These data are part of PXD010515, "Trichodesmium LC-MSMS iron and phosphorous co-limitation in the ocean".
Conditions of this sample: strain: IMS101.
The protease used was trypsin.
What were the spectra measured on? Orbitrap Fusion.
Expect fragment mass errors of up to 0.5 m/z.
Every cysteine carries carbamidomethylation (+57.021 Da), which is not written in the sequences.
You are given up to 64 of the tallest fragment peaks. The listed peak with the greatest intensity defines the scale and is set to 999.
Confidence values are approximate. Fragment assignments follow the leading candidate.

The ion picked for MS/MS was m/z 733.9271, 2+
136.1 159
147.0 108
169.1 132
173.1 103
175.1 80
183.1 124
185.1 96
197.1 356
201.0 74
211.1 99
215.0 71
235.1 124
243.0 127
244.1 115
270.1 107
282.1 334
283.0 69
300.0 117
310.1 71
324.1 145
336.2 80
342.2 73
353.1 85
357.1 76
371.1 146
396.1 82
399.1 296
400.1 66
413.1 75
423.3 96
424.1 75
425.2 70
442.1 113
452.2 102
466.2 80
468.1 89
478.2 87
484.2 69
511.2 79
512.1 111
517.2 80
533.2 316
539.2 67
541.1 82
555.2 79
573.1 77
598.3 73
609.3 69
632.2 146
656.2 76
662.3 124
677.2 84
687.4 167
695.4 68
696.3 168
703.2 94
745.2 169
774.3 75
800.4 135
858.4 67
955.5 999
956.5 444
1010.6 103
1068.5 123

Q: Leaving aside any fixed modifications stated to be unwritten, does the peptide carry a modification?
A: No, none.

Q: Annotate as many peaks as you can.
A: 147.0 -> y1+ | 533.2 -> y5+ | 632.2 -> y6+ | 745.2 -> y7+ | 858.4 -> y8+ | 955.5 -> y9+ | 478.2 -> y9++ | 1068.5 -> y10+ | 300.0 -> b3+ | 399.1 -> b4+ | 512.1 -> b5+ | 609.3 -> b6+ | 243.0 -> y2-NH3+ | 282.1 -> b3-H2O+ | 175.1 -> a2+ | 371.1 -> a4+ | 484.2 -> a5+ | 400.1 -> b4+ M+1 | 956.5 -> y9+ M+1

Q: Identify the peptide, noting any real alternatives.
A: {"DSPVIPIIVGESIK": 0.99}